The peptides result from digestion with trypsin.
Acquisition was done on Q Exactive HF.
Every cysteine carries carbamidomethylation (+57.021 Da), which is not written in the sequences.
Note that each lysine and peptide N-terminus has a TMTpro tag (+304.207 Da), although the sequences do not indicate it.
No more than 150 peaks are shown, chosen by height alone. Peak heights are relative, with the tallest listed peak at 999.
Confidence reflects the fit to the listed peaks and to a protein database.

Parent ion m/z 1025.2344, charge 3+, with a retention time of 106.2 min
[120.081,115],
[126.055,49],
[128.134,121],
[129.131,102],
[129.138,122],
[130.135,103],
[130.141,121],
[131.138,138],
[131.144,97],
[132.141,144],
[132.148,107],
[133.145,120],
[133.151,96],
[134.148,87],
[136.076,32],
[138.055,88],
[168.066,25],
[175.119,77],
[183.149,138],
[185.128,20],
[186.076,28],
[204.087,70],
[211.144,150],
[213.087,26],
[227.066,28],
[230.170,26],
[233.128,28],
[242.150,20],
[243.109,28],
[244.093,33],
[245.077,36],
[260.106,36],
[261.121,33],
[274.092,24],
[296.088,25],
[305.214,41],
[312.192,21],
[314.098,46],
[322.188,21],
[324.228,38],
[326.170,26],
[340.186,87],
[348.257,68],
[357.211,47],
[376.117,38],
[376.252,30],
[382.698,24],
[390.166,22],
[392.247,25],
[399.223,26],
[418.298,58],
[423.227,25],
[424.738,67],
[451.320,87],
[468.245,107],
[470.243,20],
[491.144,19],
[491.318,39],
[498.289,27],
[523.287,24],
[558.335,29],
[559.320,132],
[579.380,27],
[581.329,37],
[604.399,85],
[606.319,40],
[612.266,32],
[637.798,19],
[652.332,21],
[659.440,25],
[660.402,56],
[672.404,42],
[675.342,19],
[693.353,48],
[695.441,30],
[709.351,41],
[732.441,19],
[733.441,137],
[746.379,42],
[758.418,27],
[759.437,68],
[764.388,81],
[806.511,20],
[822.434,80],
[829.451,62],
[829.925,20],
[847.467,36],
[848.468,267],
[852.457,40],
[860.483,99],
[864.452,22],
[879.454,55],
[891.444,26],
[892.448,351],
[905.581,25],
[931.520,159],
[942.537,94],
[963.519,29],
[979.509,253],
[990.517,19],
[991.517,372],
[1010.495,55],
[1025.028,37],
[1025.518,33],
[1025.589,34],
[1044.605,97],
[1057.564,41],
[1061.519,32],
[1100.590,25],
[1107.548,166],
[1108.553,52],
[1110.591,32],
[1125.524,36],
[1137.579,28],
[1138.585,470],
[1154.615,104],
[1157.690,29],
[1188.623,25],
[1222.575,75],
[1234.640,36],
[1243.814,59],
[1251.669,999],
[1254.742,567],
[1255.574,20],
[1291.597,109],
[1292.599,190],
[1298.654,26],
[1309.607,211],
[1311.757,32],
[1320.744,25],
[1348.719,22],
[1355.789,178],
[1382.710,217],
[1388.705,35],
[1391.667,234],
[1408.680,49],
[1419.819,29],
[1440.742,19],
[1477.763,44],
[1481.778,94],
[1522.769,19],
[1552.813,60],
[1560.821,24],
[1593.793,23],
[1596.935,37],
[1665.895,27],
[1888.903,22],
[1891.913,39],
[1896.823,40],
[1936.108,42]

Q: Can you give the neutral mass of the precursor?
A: Subtract 1.00728 from the m/z and multiply the result by 3: 3072.681 Da.

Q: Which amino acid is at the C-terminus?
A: R, that is, arginine.

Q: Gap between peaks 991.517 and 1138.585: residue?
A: Gap of 147.068 observed, consistent with residue mass 147.068 for phenylalanine (F).

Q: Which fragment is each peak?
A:
175.119 y(1)
559.320 y(5)
672.404 y(6)
759.437 y(7)
860.483 y(8)
931.520 y(9)
1044.605 y(10)
1157.690 y(11)
1254.742 y(12)
1355.789 y(13)
1596.935 y(15)
1936.108 y(18)
606.319 b(2)
693.353 b(3)
764.388 b(4)
892.448 b(5)
991.517 b(6)
1138.585 b(7)
1348.719 b(9)
1477.763 b(10)
675.342 b(3)-H2O
746.379 b(4)-H2O
864.452 a(5)
963.519 a(6)
1110.591 a(7)
312.192 int. LTP
324.228 int. PLL
340.186 int. PLE
399.223 int. TSLP
468.245 int. PLEQ
581.329 int. PLEQL
120.081 immonium F
305.214 whole tag
128.134 tag reporter
129.131 tag reporter
129.138 tag reporter
130.135 tag reporter
130.141 tag reporter
131.138 tag reporter
131.144 tag reporter
132.141 tag reporter
132.148 tag reporter
133.145 tag reporter
133.151 tag reporter
134.148 tag reporter

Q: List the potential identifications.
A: WDSAQVFPLEQLTPLLATSLPLSSR (confident, 98%)
Looks chimeric with: SVLEDMEDSVLAVMPPDIAAEAQALR, charge 3, m/z 1025.53; its peaks: b(2) 491.318, y(5) 558.335, b(3) 604.399, b(4) 733.441, y(7) 758.418, y(8) 829.451, b(5) 848.468, y(9) 942.537, b(6) 979.509, y(10) 1057.564, b(7) 1108.553, y(11) 1154.615, y(12) 1251.669, y(13) 1382.710, y(14) 1481.778, b(11) 1522.769, y(15) 1552.813, b(12) 1593.793, y(16) 1665.895